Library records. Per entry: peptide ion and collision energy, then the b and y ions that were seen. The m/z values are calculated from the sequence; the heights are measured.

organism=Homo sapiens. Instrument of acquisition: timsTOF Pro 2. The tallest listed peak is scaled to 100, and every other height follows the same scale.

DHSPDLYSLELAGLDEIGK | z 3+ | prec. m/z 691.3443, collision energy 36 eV
204.134 100 y2
458.196 23 b8++
552.205 27 b5
561.288 26 y5
665.289 40 b6
674.372 41 y6
731.393 24 y7
802.430 22 y8
828.352 27 b7
915.384 30 b8
915.515 23 y9
1028.468 5 b9
1044.557 15 y10
1157.511 18 b10
1157.641 23 y11

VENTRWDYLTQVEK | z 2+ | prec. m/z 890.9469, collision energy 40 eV
276.155 77 y2
375.224 36 y3
444.209 100 b4
503.282 45 y4
604.330 48 y5
717.414 54 y6
786.389 25 b6
880.477 28 y7
901.416 21 b7
995.504 15 y8
1064.480 21 b8
1177.564 53 b9
1181.584 7 y9
1278.611 35 b10
1406.670 37 b11
1505.738 35 b12
1634.781 23 b13

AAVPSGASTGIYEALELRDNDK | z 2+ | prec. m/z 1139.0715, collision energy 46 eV
647.311 61 y5
742.373 71 b9
760.395 82 y6
912.479 22 b11
1202.601 100 y10
1388.706 80 b15

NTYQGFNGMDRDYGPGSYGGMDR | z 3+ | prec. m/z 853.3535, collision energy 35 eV
379.161 63 b3
470.203 86 y9++
478.208 52 y4
507.220 47 b4
642.775 38 b11++
698.293 68 y6
711.310 100 b6
773.323 84 y14++
842.346 10 y8
867.354 63 y16++
924.375 99 y17++
996.420 54 y10
997.910 46 y18++
1013.415 53 b9
1026.420 71 y19++
1090.450 60 y20++
1171.981 33 y21++
1222.505 48 y22++
1399.570 40 b12

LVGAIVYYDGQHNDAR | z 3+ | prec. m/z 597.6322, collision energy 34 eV
246.156 74 y2
270.181 44 b3
341.218 41 b4
454.302 59 b5
456.700 71 y8++
475.226 31 y4
538.231 45 y9++
612.285 17 y5
619.763 50 y10++
669.297 100 y11++
761.358 36 y13++
789.868 45 y14++
797.365 80 y7
912.392 40 y8
1075.455 46 y9
1238.518 49 y10

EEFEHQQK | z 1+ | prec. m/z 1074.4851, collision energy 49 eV
403.230 64 y3
406.161 41 b3
540.289 100 y4
669.331 20 y5
672.262 49 b5
800.321 80 b6
816.400 81 y6
928.380 87 b7
945.442 46 y7

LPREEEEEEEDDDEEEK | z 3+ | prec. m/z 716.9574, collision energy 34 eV
442.211 64 b7++
506.733 95 b8++
571.254 100 b9++
649.268 43 y5
754.373 23 b6
764.294 27 y6
879.321 26 y7
883.416 27 b7
1008.364 43 y8
1012.458 44 b8
1018.390 84 y16++
1137.407 32 y9
1266.449 59 y10

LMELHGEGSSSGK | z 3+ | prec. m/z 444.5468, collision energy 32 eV
204.134 31 y2
291.166 30 y3
374.174 5 b3
378.198 37 y4
423.191 73 y9++
465.230 54 y5
522.252 32 y6
544.254 35 y11++
624.317 13 b5
651.294 14 y7
708.316 100 y8
845.375 38 y9
958.459 34 y10

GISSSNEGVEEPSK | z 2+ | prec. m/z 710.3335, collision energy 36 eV
258.145 55 b3
331.198 91 y3
460.240 32 y4
589.283 40 y5
675.294 76 b7
688.351 41 y6
745.373 100 y7
874.415 56 y8
988.458 42 y9
1075.490 45 y10
1162.522 34 y11
1249.554 8 y12

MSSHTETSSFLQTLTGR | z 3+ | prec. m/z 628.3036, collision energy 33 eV
333.188 27 y3
443.171 29 b4
446.272 39 y4
544.218 19 b5
547.320 100 y5
604.766 36 b11++
673.261 18 b6
675.378 44 y6
774.309 30 b7
788.462 27 y7
861.341 47 b8
935.531 10 y8
948.373 13 b9
1022.563 20 y9
1095.441 30 b10
1208.525 17 b11
1437.631 17 b13
1440.733 4 y13

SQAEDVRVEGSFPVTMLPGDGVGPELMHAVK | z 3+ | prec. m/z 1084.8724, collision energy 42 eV
531.205 67 b5
703.858 100 y14++
801.892 70 b15++
1071.506 59 b10
1158.539 32 b11
1406.710 9 y14

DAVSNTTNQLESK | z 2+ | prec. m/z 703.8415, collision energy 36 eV
234.145 69 y2
286.140 62 b3
373.172 50 b4
476.271 53 y4
588.262 100 b6
604.330 61 y5
689.310 35 b7
718.373 34 y6
819.421 57 y7
920.468 86 y8
931.412 58 b9
1034.511 41 y9
1121.543 90 y10